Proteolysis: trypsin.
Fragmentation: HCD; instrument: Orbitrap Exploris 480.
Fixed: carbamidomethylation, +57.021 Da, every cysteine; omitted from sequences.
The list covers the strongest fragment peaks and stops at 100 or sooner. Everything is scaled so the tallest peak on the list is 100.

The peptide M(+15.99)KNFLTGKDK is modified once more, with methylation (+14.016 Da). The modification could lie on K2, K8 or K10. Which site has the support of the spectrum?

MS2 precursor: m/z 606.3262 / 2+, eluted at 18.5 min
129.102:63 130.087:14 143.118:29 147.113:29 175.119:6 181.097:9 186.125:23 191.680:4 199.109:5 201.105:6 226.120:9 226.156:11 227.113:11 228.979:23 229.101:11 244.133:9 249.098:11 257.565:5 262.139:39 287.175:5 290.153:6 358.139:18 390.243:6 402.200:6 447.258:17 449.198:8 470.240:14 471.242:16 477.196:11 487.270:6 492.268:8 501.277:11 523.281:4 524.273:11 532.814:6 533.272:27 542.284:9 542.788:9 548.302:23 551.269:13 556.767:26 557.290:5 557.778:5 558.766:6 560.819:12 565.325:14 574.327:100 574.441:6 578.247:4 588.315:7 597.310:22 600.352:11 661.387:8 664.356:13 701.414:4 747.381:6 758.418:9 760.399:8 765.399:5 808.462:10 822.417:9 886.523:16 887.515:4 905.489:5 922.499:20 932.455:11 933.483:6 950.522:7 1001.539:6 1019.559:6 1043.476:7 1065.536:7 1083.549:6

The peptide is M(+15.99)K(+14.02)NFLTGKDK, with the modification on K2. Putting the modification on K2 matches y4 at 447.258, y5 at 548.302 and y8 at 922.499; putting it on K8 does not. Putting the modification on K2 matches y1 at 147.113, y2 at 262.139 and b9^2 at 533.272; putting it on K10 does not.

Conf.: 0.90
Fragment assignments:
  574.33 parent-CH4SO^2
  129.10 y1-H2O
  262.14 y2
  147.11 y1
  533.27 b9^2
  548.30 y5
  597.31 parent-H2O^2
  922.50 y8
  447.26 y4
  130.09 y1-NH3
  664.36 b5
  551.27 b4
  524.27 b9-H2O^2
  600.35 b5-CH4SO
  226.16 b2-CH4SO
  808.46 y7
  822.42 b7
  758.42 b7-CH4SO
  244.13 y2-H2O
  661.39 y6
  950.52 b8
  1065.54 b9
  290.15 b2
  933.48 b8-NH3
  487.27 b4-CH4SO
  747.38 b6-H2O
  1001.54 b9-CH4SO
  402.20 int TGKD
  532.81 y9^2
  765.40 b6
  905.49 y8-NH3